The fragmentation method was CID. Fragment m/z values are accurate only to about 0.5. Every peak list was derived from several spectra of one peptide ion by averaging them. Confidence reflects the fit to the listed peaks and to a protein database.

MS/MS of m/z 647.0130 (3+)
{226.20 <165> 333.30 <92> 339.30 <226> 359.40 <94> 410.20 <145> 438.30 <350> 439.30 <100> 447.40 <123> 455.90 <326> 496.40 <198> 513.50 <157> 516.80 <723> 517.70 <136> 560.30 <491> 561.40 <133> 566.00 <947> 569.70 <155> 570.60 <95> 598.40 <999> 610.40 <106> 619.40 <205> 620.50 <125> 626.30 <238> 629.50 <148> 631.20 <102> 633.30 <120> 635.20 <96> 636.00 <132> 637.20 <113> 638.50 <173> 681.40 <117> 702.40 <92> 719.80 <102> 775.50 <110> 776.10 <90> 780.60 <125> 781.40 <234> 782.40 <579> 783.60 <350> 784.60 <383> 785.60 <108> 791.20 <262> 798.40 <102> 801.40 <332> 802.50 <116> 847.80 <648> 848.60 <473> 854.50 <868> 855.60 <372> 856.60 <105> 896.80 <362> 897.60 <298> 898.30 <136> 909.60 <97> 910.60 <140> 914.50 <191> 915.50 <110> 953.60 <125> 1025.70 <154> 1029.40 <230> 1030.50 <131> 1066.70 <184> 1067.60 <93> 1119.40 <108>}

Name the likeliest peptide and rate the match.
1. FPKEEAVIDKYMELVK, probability 99%

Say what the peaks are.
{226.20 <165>[?] 333.30 <92>[?] 339.30 <226>[?] 359.40 <94>[y_3] 410.20 <145>[?] 438.30 <350>[?] 439.30 <100>[?] 447.40 <123>[?] 455.90 <326>[y_7²⁺] 496.40 <198>[?] 513.50 <157>[y_8²⁺] 516.80 <723>[?] 517.70 <136>[?] 560.30 <491>[?] 561.40 <133>[?] 566.00 <947>[?] 569.70 <155>[?] 570.60 <95>[?] 598.40 <999>[b_15³⁺ or y_15³⁺] 610.40 <106>[?] 619.40 <205>[y_5 or y_10²⁺] 620.50 <125>[?] 626.30 <238>[?] 629.50 <148>[?] 631.20 <102>[b_5] 633.30 <120>[?] 635.20 <96>[?] 636.00 <132>[?] 637.20 <113>[?] 638.50 <173>[?] 681.40 <117>[?] 702.40 <92>[b_6] 719.80 <102>[?] 775.50 <110>[?] 776.10 <90>[?] 780.60 <125>[?] 781.40 <234>[?] 782.40 <579>[y_6] 783.60 <350>[y_6 isotope] 784.60 <383>[?] 785.60 <108>[?] 791.20 <262>[b_13²⁺] 798.40 <102>[?] 801.40 <332>[b_7] 802.50 <116>[b_7 isotope] 847.80 <648>[y_14²⁺ or b_14²⁺] 848.60 <473>[?] 854.50 <868>[?] 855.60 <372>[?] 856.60 <105>[?] 896.80 <362>[y_15²⁺ or b_15²⁺] 897.60 <298>[?] 898.30 <136>[?] 909.60 <97>[?] 910.60 <140>[y_7] 914.50 <191>[b_8] 915.50 <110>[b_8 isotope] 953.60 <125>[?] 1025.70 <154>[?] 1029.40 <230>[?] 1030.50 <131>[?] 1066.70 <184>[?] 1067.60 <93>[?] 1119.40 <108>[?]}

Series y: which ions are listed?
y3, y6, y7 and y8.